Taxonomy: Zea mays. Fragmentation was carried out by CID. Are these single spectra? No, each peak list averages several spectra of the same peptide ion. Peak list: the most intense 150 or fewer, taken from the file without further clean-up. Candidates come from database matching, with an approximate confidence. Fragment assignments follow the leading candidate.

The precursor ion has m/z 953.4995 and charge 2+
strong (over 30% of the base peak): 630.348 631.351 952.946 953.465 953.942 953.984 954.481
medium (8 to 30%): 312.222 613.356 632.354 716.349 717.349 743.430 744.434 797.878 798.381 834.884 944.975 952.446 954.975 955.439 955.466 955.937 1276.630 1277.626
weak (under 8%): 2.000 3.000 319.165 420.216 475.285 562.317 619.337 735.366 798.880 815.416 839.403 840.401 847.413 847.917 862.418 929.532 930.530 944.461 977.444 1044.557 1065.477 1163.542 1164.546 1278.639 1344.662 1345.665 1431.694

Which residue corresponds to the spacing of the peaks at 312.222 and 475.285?
The peaks are 163.063 apart, matching tyrosine (Y) with residue mass 163.063.

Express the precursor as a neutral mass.
Taking the proton mass 1.00728 off the m/z and then multiplying by 2 gives 1904.984 Da.

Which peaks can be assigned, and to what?
319.165: y3, 420.216: y4, 630.348: y6, 743.430: y7, 929.532: y9, 1044.557: y10, 1344.662: y13, 1431.694: y14, 716.349: y14^2, 797.878: y15^2, 847.413: y16^2, 312.222: b3, 475.285: b4, 562.317: b5, 619.337: b6, 862.418: b8, 977.444: b9, 1163.542: b11, 1276.630: b12, 944.975: p-NH3^2, 631.351: y6+i, 632.354: y6+2i, 744.434: y7+i, 798.381: y15^2+i, 798.880: y15^2+2i, 847.917: y16^2+i, 930.530: y9+i, 1164.546: b11+i, 1277.626: b12+i, 1278.639: b12+2i, 1345.665: y13+i

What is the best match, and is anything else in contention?
  VLVYSGDQDSVIPLTGSR [high, 99%]